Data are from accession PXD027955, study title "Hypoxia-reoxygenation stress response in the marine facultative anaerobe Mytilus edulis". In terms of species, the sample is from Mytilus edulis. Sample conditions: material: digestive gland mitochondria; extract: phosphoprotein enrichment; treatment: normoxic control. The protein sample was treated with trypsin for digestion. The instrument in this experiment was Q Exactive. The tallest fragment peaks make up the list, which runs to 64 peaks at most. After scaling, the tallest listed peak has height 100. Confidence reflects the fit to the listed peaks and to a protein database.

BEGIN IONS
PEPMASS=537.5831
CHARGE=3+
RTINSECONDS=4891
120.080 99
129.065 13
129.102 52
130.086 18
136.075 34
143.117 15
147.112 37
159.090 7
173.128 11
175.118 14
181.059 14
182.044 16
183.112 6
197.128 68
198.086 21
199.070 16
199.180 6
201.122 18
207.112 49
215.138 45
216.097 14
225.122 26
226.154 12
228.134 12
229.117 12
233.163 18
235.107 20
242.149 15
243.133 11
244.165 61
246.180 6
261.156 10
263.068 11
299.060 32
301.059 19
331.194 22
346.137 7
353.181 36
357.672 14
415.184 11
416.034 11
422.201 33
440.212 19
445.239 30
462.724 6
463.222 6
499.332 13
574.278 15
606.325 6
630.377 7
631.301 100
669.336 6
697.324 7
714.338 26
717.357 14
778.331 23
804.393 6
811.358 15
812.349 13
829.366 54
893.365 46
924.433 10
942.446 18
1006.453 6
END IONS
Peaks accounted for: {"y1": 147.112, "y2": 244.165, "y3": 331.194, "y4": 445.239, "y5": 574.278, "y6": 631.301, "y7": 778.331, "y8": 893.365, "y9": 1006.453, "b2": 243.133, "y1-H2O": 129.102, "y1-NH3": 130.086, "y2-H2O": 226.154, "y7-CH4SO": 714.338, "y8-CH4SO": 829.366, "y9-CH4SO": 942.446, "b2-H2O": 225.122, "b3-H2O": 353.181, "b4-H2O": 440.212, "a2": 215.138, "internal-QS-H2O": 198.086, "internal-ID-CO": 201.122, "internal-SF-CO": 207.112, "internal-QS": 216.097, "internal-ID": 229.117, "internal-SF": 235.107, "internal-LQ": 242.149, "internal-DM(+15.99)": 263.068, "Imm-F": 120.080}
Top candidate: ELQSFIDM(+15.99)GENSPK - very strong
Calculated mass: 1609.7294 Da
Precursor error: -1.2 ppm
Matched intensity: 65%
Bonds covered: 10 of 13
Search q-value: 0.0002
Protein match: PTGR3 (MEDL_757, A0A8S3PQQ4)
Taxon: Mytilus edulis
Observed mass: 1609.727 Da
Residues the ladder does not order: E1-L2, Q3-F5